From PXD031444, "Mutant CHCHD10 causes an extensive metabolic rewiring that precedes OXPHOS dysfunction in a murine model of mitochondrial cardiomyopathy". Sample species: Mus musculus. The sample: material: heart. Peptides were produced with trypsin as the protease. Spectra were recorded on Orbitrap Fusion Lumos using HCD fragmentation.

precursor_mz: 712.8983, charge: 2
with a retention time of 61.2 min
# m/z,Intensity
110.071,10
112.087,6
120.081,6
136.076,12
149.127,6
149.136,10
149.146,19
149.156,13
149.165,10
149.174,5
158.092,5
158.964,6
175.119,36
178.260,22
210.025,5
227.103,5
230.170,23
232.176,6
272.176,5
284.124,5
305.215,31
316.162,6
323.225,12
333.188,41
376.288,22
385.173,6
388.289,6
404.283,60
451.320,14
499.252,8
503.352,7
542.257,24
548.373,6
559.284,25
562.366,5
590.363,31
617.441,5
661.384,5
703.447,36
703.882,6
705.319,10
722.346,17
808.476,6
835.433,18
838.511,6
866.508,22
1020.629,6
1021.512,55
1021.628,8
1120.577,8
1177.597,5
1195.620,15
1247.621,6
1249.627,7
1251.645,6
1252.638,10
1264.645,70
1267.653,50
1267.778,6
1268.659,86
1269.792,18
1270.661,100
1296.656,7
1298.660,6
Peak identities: 175.119 [y1 +R], 333.188 [y3 +GT], 559.284 [y5 +PE], 722.346 [y6 +Y], 835.433 [y7 +I], 1021.512 [y8 +W], 404.283 [b1 +(+304.21)-V], 590.363 [b2 +W], 703.447 [b3 +I], 866.508 [b4 +Y], 158.092 [y1-NH3], 316.162 [y3-NH3], 542.257 [y5-NH3], 705.319 [y6-NH3], 376.288 [a1], 562.366 [a2], 838.511 [a4], 284.124 [int PEG], 385.173 [int PEGT], 112.087 [immonium R-NH3], 136.076 [immonium Y], 305.215 [whole tag]
Top hit: (+304.21)-VWIYPEGTR
Confidence in the match: firm
Alternatives: n/a
Formula: C61[13C]7H102N14[15N]2O17
Error: +2.5 ppm
Bond coverage: 6 of 8
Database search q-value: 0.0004
Protein match: 1-acyl-sn-glycerol-3-phosphate acyltransferase beta (Agpat2, Q8K3K7)
Position in protein: 167-175
Taxon: Mus musculus
Measured neutral mass: 1423.782 Da